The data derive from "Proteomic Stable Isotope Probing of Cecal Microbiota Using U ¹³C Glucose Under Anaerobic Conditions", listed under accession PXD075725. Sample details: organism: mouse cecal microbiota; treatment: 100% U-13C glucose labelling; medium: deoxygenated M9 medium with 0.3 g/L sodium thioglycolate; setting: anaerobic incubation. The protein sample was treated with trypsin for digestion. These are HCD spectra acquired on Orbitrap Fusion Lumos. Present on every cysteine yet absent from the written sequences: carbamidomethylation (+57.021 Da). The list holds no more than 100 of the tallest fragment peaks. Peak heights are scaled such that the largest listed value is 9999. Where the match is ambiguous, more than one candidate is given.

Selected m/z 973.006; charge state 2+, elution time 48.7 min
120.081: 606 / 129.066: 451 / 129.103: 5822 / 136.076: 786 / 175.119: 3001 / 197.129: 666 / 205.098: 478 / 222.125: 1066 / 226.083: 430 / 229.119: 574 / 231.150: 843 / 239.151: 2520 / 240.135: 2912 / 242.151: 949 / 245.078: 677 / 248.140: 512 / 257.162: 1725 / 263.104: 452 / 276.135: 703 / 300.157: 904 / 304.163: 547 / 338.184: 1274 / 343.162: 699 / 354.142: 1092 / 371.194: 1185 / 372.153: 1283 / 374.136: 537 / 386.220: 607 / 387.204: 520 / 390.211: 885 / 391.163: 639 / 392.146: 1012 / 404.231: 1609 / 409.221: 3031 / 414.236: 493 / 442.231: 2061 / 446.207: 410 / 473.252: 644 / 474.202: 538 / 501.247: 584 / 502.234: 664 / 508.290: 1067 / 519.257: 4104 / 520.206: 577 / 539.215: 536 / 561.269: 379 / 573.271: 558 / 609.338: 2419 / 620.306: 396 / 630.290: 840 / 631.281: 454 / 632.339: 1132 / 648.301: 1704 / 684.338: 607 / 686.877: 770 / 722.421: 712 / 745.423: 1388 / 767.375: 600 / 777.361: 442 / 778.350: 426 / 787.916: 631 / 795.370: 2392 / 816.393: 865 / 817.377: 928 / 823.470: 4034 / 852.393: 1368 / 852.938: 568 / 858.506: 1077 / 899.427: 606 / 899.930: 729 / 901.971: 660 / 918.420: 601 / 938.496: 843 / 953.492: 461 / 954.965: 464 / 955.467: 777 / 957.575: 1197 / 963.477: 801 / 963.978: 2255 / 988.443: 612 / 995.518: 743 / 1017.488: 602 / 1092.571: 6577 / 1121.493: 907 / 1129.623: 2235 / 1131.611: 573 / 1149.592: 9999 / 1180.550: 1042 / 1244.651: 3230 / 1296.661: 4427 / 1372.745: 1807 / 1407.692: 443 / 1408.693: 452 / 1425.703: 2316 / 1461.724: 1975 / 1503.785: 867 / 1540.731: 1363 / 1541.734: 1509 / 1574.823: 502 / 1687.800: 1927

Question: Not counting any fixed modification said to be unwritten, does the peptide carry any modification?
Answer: No, none to report.

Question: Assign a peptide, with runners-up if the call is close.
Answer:
#1 AAVEAMKDGDVILLENTR (prob. 99%)

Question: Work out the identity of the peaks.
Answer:
- 175.119: y1
- 390.211: y3
- 519.257: y4
- 632.339: y5
- 745.423: y6
- 858.506: y7
- 957.575: y8
- 1129.623: y10
- 1244.651: y11
- 1372.745: y12
- 686.877: y12(2+)
- 1503.785: y13
- 1574.823: y14
- 787.916: y14(2+)
- 901.971: y16(2+)
- 242.151: b3
- 371.194: b4
- 442.231: b5
- 573.271: b6
- 816.393: b8
- 988.443: b10
- 501.247: y4-H2O
- 684.338: b7-NH3
- 1296.661: b13-NH3
- 414.236: a5
- 300.157: int(AVE)
- 446.207: int(AMKD)
Looks chimeric with: KQFDEFGPGDTITVAYR/2 at m/z 972.48, with b2 257.162, y2 338.184, b3 404.231, y3 409.221, y4 508.290, y5 609.338, b5 648.301, y6 722.421, b6 795.370, y7 823.470, b7 852.393, y8 938.496, y9 995.518, y10 1092.571, b10 1121.493, y11 1149.592, y13 1425.703, y14 1540.731, y15 1687.800